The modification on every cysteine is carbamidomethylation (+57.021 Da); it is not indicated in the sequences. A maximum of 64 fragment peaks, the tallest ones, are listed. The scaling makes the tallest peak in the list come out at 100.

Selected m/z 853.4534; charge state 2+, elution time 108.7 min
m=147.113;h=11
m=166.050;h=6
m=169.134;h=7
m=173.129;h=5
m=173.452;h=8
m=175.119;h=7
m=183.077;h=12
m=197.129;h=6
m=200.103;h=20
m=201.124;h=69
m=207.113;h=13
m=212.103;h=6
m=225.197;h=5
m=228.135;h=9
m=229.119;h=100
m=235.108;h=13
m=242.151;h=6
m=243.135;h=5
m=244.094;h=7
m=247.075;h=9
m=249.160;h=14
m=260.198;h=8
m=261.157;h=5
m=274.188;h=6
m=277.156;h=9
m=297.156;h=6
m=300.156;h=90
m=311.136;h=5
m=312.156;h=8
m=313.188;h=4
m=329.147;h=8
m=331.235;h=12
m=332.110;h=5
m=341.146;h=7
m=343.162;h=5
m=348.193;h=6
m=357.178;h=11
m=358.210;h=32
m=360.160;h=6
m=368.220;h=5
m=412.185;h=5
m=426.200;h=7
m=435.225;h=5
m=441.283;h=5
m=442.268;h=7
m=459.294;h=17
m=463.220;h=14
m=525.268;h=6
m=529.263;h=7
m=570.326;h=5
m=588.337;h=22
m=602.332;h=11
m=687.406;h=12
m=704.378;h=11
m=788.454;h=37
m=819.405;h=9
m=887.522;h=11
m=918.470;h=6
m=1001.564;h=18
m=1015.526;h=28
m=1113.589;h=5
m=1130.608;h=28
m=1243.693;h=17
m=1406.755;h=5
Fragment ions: 229.12 b2, 300.16 b3, 201.12 a2, 788.45 y7, 1130.61 y10, 588.34 y5, 200.10 internal QA, 1001.56 y9, 459.29 y4, 1243.69 y11, 249.16 internal YL-CO, 463.22 b4, 235.11 internal AY, 207.11 internal AY-CO, 331.24 y3, 687.41 y6, 357.18 internal LEN, 147.11 y1, 887.52 y8, 277.16 internal YL, 329.15 internal EQA, 260.20 y2, 244.09 internal EN, 442.27 y4-NH3, 348.19 internal LAY, 311.14 internal EQA-H2O, 570.33 y5-H2O, 1113.59 y10-NH3, 441.28 y4-H2O, 243.14 internal LE, 1406.76 y12, 343.16 internal ENV, 435.23 a4, 313.19 internal QAL
Potential peptides: {"DLAYLENVTVEQALK": "very strong, 99%"}
Calculated mass: 1704.8934 Da | Matched intensity: 71% | Protein match: 1-deoxy-D-xylulose 5-phosphate reductoisomerase (dxr, Q8R622) | Protein positions: 182-196 | Species: Fusobacterium nucleatum | Observed mass: 1704.892 Da

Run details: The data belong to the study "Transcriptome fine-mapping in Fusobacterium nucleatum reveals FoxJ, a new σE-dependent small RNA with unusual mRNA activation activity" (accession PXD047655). The biological material was derived from Fusobacterium nucleatum subsp. nucleatum ATCC 23726. The sample: strain: ATCC 23726; material: cells; genome: NZ_CP028109.1. For digestion, trypsin was used. Run on Orbitrap Fusion, fragmented with HCD.